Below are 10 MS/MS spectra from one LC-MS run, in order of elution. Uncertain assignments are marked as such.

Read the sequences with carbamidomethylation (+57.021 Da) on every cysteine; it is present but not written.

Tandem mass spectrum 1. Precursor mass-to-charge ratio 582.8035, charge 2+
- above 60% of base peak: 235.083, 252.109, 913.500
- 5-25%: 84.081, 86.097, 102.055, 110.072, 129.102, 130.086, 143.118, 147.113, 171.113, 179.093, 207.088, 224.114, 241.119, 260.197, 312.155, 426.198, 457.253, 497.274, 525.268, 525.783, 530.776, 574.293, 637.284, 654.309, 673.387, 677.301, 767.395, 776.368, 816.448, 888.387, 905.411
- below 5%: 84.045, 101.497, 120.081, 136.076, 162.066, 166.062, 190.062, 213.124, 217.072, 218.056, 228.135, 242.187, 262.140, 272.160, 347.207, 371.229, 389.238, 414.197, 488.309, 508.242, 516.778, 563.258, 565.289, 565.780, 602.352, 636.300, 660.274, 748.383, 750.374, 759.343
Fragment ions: [(147.113, "y1 +K"), (260.197, "y2 +I"), (389.238, "y3 +E"), (488.309, "y4 +V"), (602.352, "y5 +N"), (563.258, "b4"), (677.301, "b5 +N"), (776.368, "b6 +V"), (905.411, "b7 +E"), (129.102, "y1-H2O"), (130.086, "y1-NH3"), (242.187, "y2-H2O"), (371.229, "y3-H2O"), (660.274, "b5-NH3"), (759.343, "b6-NH3"), (888.387, "b7-NH3"), (102.055, "a1"), (574.293, "p-NH3++"), (84.045, "immonium E-H2O"), (84.081, "immonium K-NH3"), (86.097, "immonium L/I"), (136.076, "immonium Y")]
Matches: {"ERYNNVEIK": "45%", "ERYNVNEIK": "30%", "something else": "25%"}
The peaks leave doubt about the order of one residue pair.

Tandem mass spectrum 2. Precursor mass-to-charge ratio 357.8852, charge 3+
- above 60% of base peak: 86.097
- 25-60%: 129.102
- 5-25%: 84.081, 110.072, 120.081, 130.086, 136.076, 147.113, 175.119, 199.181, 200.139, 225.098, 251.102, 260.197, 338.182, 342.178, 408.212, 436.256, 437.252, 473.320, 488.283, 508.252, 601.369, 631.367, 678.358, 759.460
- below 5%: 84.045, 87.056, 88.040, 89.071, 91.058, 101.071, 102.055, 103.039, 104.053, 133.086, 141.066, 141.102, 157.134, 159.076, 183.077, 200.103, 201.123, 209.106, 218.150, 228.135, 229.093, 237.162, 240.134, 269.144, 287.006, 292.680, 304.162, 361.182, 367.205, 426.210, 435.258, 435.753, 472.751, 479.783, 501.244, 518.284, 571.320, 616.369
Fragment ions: [(147.113, "y1 +K"), (260.197, "y2 +L"), (518.284, "y4 +EE"), (631.367, "y5 +L"), (759.460, "y6 +K"), (479.783, "y8++ +AQ"), (129.102, "y1-H2O"), (130.086, "y1-NH3"), (435.258, "y7-H2O++"), (435.753, "y7-NH3++"), (157.134, "a2"), (84.045, "immonium E-H2O"), (84.081, "immonium K-NH3"), (86.097, "immonium L/I"), (101.071, "immonium Q"), (102.055, "immonium E")]
Matches: {"LAQKLEELK": "95%"}
Elemental formula: C48H86N12O15; Backbone bonds with an ion: 6 of 8; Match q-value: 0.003

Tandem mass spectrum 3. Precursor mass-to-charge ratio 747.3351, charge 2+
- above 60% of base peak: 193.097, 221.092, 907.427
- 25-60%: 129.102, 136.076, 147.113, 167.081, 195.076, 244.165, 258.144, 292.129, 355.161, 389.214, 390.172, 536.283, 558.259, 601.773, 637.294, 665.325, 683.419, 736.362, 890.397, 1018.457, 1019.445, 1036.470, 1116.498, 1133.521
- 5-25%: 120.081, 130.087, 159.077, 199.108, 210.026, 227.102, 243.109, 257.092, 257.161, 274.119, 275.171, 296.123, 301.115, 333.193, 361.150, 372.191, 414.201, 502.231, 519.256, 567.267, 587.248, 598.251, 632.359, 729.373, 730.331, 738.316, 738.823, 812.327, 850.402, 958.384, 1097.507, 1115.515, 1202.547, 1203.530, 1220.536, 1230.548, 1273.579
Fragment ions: nothing assigned
Matches: none found

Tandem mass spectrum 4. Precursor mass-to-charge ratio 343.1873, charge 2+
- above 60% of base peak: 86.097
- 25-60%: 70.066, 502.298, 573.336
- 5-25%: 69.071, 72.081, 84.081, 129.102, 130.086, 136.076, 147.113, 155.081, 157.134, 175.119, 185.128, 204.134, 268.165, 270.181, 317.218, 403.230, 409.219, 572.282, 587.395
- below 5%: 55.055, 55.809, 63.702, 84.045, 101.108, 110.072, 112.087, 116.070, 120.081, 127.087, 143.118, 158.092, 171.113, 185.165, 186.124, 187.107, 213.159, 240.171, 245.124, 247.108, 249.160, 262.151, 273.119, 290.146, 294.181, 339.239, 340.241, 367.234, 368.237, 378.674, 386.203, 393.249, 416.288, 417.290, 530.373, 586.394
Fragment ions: nothing assigned
Matches: no peptide assigned

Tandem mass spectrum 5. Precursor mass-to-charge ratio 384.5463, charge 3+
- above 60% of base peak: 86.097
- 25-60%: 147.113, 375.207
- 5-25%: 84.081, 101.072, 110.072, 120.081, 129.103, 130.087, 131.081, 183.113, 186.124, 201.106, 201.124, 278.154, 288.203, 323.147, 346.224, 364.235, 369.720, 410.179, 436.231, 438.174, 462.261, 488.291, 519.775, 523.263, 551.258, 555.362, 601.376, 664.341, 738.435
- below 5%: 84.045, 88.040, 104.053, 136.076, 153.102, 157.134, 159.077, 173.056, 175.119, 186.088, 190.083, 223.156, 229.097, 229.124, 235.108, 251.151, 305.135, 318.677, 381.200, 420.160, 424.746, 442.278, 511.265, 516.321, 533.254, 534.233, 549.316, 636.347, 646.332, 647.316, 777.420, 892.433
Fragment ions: [(175.119, "y1 +R"), (288.203, "y2 +I"), (235.108, "b2 +AY"), (375.207, "b6++"), (84.081, "immonium K-NH3"), (86.097, "immonium L/I"), (88.040, "immonium D"), (136.076, "immonium Y")]
Matches: {"AYKICLDIR": "35%", "something else": "65%"}

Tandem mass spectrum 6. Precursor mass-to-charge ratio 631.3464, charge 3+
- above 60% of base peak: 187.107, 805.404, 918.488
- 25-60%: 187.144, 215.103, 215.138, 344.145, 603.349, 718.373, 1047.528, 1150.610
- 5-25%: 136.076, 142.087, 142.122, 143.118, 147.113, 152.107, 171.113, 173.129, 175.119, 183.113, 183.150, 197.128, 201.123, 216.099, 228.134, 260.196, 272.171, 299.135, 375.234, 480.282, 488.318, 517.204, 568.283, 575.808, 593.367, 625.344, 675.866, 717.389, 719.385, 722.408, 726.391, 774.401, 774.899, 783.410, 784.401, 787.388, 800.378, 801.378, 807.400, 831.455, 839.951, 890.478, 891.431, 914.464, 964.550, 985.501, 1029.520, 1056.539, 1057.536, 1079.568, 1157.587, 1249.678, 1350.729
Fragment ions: nothing assigned
Matches: not identified
Part of the spectrum fits: LTLNTTVADNKELGYIK (3+, m/z 631.68): y1 147.113, b2 215.138, y2 260.196, y4 480.282, y5 593.367, y6 722.408, y8 964.550, y9 1079.568, y10 1150.610, y11 1249.678, y12 1350.729

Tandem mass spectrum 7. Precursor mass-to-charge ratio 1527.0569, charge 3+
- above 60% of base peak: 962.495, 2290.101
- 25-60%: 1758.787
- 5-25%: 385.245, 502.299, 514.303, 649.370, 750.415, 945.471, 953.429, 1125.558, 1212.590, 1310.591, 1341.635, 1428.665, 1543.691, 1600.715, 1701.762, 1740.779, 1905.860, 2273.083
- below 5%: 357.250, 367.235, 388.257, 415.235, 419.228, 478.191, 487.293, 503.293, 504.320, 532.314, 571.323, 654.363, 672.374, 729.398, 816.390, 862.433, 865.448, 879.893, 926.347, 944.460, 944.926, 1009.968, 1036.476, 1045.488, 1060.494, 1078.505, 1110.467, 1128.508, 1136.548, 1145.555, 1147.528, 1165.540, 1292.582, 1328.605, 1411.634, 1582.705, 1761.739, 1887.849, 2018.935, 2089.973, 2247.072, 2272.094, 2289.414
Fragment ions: nothing assigned
Matches: no confident match

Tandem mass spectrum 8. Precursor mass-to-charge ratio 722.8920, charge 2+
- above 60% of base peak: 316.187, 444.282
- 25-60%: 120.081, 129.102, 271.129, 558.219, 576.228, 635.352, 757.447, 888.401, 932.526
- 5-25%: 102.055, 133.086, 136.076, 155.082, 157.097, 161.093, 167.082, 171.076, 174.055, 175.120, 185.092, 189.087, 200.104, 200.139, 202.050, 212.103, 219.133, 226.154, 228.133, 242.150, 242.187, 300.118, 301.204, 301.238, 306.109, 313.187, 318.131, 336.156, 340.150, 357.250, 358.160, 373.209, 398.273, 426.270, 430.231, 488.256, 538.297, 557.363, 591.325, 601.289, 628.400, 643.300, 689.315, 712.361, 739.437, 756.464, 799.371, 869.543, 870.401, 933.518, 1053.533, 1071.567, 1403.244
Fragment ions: nothing assigned
Matches: no reliable match

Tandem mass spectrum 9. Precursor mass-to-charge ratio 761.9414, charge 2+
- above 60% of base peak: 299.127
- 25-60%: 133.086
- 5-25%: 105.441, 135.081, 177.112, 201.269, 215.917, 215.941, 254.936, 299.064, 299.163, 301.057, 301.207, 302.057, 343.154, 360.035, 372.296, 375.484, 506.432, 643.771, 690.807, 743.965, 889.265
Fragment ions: nothing assigned
Matches: unassigned

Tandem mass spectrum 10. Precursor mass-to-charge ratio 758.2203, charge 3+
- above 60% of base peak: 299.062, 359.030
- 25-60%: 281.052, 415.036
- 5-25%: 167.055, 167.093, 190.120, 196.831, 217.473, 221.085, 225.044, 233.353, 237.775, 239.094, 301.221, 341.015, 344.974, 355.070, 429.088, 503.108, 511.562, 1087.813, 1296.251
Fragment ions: nothing assigned
Matches: not identified

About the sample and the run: Sample organism: Segatella baroniae B14. Prevotella bryantii B14 was grown anaerobically with or without monensin (ethanol vehicle control) and sampled over 72 h for label-free proteomics. The design compares monensin-treated and control cultures across time points, with triplicate cultures. Recorded for this sample: strain: B14; material: cells; medium: M2-B. Protease for the digest: trypsin. Run on Q Exactive HF, fragmented with HCD.